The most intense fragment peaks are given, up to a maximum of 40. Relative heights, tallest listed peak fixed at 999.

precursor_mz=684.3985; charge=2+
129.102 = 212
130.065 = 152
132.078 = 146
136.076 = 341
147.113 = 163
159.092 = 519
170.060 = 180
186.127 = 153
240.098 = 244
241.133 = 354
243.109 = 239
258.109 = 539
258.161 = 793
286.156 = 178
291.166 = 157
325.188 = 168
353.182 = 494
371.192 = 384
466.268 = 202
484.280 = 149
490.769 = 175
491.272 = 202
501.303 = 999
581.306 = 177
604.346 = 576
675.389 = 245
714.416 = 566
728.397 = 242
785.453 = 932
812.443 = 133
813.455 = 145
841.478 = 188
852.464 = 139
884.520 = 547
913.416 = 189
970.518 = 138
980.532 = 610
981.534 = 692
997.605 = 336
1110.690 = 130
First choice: EQILVAGGVPISGK (very strong)
Chemical formula: C61H106N16O19
Error: +0.3 ppm
From protein: Biotin carboxylase (Celly_1266, F0RGR5)
Protein positions: 311-324
Protein's organism: Cellulophaga lytica
Observed mass: 1366.782 Da
Peaks accounted for: 147.113 = y1; 291.166 = y3; 501.303 = y5; 714.416 = y8; 785.453 = y9; 884.520 = y10; 997.605 = y11; 1110.690 = y12; 258.109 = b2; 371.192 = b3; 484.280 = b4; 129.102 = y1-18; 240.098 = b2-18; 353.182 = b3-18; 466.268 = b4-18; 675.389 = precursor-18^2
Apparently also in the isolation window: TRIEEVIEQTGLTPEAHK (3+, m/z 684.37): 581.306 = y5; 728.397 = b6; 841.478 = b7; 852.464 = y8; 970.518 = b8

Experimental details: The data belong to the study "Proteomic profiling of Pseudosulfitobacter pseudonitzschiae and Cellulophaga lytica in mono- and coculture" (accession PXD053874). The study's record names Cellulophaga lytica and Pseudosulfitobacter pseudonitzschiae. Conditions of this sample: material: cells from agar colonies; medium: RMAR agar (1.2% agar). Peptides were produced with trypsin as the protease. The fragmentation method was HCD, and the measurements were made on Orbitrap Exploris 480.